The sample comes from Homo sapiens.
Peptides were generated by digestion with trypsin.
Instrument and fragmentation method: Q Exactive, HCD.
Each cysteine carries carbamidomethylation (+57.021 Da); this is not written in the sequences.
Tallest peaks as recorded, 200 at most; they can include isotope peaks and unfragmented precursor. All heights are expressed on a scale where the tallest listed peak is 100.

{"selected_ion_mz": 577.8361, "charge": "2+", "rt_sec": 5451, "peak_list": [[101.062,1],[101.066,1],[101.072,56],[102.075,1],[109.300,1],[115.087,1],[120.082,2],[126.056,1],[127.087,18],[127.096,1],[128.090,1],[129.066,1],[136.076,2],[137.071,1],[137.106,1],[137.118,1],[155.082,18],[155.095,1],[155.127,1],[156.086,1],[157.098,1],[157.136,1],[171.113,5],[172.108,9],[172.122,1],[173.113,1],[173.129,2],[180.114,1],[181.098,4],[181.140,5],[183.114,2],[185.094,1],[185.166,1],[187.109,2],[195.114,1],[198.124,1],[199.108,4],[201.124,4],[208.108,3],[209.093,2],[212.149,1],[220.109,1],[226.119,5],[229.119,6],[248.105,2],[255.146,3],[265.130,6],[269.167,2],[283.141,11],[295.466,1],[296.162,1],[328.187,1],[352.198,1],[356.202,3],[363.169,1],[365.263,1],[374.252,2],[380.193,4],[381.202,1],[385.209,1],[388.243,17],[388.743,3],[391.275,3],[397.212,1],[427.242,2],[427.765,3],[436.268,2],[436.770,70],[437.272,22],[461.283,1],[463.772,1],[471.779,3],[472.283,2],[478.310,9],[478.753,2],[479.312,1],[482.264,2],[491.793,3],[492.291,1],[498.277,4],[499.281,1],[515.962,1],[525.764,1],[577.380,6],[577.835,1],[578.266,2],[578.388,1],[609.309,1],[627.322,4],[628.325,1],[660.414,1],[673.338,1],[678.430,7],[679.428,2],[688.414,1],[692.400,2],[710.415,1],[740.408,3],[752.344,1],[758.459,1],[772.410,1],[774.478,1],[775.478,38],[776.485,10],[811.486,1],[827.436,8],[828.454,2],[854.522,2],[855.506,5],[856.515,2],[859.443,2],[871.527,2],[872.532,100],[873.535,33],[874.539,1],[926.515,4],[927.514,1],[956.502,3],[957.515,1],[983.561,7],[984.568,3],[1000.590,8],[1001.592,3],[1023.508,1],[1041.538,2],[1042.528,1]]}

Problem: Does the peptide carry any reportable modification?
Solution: Yes, the peptide carries a heavy SILAC label on R11.

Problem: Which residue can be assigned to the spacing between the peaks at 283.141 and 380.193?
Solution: The spacing comes out at 97.052. That corresponds to proline (P), residue mass 97.053.

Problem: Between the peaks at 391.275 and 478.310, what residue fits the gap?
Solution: Between the peaks lies a gap of 87.035, matching serine (S), for which the residue mass is 87.032.

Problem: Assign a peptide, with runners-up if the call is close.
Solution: GPQPPTVSPIR(+6)
Estimated confidence: high, 99%

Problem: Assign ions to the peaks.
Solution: 181.140 (y1) | 391.275 (y3) | 478.310 (y4) | 678.430 (y6) | 775.478 (y7) | 388.243 (y7^2+) | 872.532 (y8) | 436.770 (y8^2+) | 1000.590 (y9) | 155.082 (b2) | 283.141 (b3) | 380.193 (b4) | 374.252 (y3-17) | 461.283 (y4-17) | 660.414 (y6-18) | 758.459 (y7-17) | 854.522 (y8-18) | 855.506 (y8-17) | 427.765 (y8-18^2+) | 983.561 (y9-17) | 491.793 (y9-18^2+) | 137.071 (b2-18) | 265.130 (b3-18) | 363.169 (b4-17) | 127.087 (a2) | 255.146 (a3) | 352.198 (a4) | 577.835 (precursor^2+) | 157.098 (internal SP-28) | 171.113 (internal PT-28) | 173.129 (internal TV-28) | 181.098 (internal PT-18) | 183.114 (internal TV-18) | 185.094 (internal SP) | 187.109 (internal VS) | 195.114 (internal PP) | 198.124 (internal PQ-28) | 199.108 (internal PT) | 201.124 (internal TV) | 226.119 (internal PQ) | 296.162 (internal PPT) | 385.209 (internal PTVS) | 482.264 (internal PPTVS) | 101.072 (imm(Q)) | 102.075 (imm(Q) M+1) | 128.090 (a2 M+1) | 156.086 (b2 M+1) | 388.743 (y7^2+ M+1) | 437.272 (y8^2+ M+1) | 479.312 (y4 M+1) | 492.291 (y9-18^2+ M+1) | 679.428 (y6 M+1) | 776.485 (y7 M+1) | 856.515 (y8-17 M+1) | 873.535 (y8 M+1) | 874.539 (y8 M+2) | 984.568 (y9-17 M+1) | 1001.592 (y9 M+1)

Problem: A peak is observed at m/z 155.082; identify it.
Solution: You are looking at b2 at m/z 155.082, which corresponds to the first 2 residues (GP), charge 1+.

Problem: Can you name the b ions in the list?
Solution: b2, b3 and b4.

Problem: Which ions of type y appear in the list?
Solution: y1, y3, y4, y6, y7, y8 and y9.